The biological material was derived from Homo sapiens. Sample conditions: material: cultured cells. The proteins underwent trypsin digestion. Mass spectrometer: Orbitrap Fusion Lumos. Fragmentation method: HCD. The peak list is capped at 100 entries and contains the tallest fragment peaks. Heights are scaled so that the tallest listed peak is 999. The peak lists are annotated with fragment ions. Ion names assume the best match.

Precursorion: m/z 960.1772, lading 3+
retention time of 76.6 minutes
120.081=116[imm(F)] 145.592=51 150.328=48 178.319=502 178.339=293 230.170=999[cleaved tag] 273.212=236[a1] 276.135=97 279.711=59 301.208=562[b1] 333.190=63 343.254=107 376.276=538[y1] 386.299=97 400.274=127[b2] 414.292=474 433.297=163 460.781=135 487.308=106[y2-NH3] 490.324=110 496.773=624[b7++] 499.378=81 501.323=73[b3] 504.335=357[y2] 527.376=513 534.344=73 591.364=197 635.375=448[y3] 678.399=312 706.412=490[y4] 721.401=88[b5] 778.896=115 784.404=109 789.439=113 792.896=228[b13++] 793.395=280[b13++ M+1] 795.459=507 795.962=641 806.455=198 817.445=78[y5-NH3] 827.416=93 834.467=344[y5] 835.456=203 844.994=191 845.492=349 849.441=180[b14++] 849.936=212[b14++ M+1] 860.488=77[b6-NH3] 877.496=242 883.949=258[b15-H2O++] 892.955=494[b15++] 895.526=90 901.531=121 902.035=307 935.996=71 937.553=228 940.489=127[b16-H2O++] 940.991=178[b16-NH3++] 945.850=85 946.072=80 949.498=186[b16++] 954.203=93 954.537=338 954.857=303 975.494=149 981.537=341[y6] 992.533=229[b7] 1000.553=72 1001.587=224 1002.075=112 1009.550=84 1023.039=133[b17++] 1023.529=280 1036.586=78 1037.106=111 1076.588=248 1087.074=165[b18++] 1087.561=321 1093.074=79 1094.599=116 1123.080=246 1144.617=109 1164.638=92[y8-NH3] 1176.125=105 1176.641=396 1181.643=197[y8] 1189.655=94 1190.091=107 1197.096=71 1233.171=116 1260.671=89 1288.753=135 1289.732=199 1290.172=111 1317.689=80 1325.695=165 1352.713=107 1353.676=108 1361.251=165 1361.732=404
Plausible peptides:
1) [TMT6plex]-AVTGYRDPYSGSTISLFQAMQK[TMT6plex] [near certain]
Modifications: a TMT 6/10/11-plex tag on the N-terminus and a TMT 6/10/11-plex tag on K22
Calculated mass: 2877.5101 Da
Error: -0.1 ppm
Intensity explained: 41%
Bond coverage: 14 of 21
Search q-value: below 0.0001
Taxon: Homo sapiens
Observed mass: 2877.510 Da
Probable second peptide in the scan: [TMT6plex]-AILPC[Carbamidomethyl]IK[TMT6plex]GYDVIAQAQSGTGK[TMT6plex], 3+, precursor 959.89. Ions: 414.292: b2, 433.297: y2, 527.376: b3, 534.344: y3, 591.364: y4, 678.399: y5, 806.455: y6, 877.496: y7, 1076.588: y9